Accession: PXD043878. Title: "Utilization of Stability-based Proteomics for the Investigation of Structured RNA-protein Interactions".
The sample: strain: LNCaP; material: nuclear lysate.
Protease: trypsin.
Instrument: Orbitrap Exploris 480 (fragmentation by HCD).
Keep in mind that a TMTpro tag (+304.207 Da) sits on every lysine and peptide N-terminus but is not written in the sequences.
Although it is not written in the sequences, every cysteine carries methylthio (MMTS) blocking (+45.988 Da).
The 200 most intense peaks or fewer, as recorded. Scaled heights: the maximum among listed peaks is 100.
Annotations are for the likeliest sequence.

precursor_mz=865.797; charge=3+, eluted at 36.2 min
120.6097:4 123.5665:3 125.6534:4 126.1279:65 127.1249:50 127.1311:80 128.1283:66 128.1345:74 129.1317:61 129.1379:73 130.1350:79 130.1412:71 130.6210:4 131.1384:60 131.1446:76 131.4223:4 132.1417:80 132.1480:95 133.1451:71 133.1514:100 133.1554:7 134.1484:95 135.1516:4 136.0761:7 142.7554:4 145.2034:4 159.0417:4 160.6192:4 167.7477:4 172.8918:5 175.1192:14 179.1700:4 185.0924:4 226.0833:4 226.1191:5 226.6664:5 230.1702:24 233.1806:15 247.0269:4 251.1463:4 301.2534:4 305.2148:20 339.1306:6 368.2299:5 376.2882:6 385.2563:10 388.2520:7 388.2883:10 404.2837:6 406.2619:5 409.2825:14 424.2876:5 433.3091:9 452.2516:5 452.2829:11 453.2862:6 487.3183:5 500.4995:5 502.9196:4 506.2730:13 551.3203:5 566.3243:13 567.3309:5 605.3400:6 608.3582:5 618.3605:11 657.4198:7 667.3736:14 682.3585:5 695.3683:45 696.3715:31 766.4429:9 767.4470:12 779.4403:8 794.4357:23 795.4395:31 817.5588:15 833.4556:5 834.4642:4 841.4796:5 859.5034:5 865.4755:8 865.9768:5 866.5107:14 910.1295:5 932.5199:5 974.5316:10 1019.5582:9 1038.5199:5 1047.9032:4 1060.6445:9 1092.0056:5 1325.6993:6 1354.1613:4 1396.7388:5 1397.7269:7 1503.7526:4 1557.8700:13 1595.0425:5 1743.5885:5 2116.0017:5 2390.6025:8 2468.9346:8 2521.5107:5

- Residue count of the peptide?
  The peptide has 18 residues.

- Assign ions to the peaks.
  175.1192 -> y1 +R | 385.2563 -> y3 +PL | 817.5588 -> y4 +K | 409.2825 -> y4^2+ | 1060.6445 -> y7 +GAD | 1557.8700 -> y12 | 779.4403 -> y12^2+ | 452.2516 -> b1 +M(ox) | 551.3203 -> b2 +V | 682.3585 -> b3 +M | 795.4395 -> b4 +I | 1038.5199 -> b6 +QD | 368.2299 -> y3-17 | 487.3183 -> b2-64 | 618.3605 -> b3-64 | 859.5034 -> b5-64 | 974.5316 -> b6-64 | 767.4470 -> a4 | 305.2148 -> tag ion | 126.1279 -> tag reporter | 127.1249 -> tag reporter | 127.1311 -> tag reporter | 128.1283 -> tag reporter | 128.1345 -> tag reporter | 129.1317 -> tag reporter | 129.1379 -> tag reporter | 130.1350 -> tag reporter | 130.1412 -> tag reporter | 131.1384 -> tag reporter | 131.1446 -> tag reporter | 132.1417 -> tag reporter | 132.1480 -> tag reporter | 133.1451 -> tag reporter | 133.1514 -> tag reporter | 133.1554 -> tag reporter | 134.1484 -> tag reporter | 135.1516 -> tag reporter

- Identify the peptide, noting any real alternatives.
  M(ox)VMIQDGPQNTGADKPLR [99%]

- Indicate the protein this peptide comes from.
  Far upstream element-binding protein 1 (FUBP1, Q96AE4), residues 219 to 236.

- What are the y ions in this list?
  y1, y3, y4, y7 and y12.

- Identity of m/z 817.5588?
  The ion at m/z 817.5588 is y4, corresponding to the last 4 residues (KPLR), charge 1+.

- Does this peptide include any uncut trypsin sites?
  No missed sites.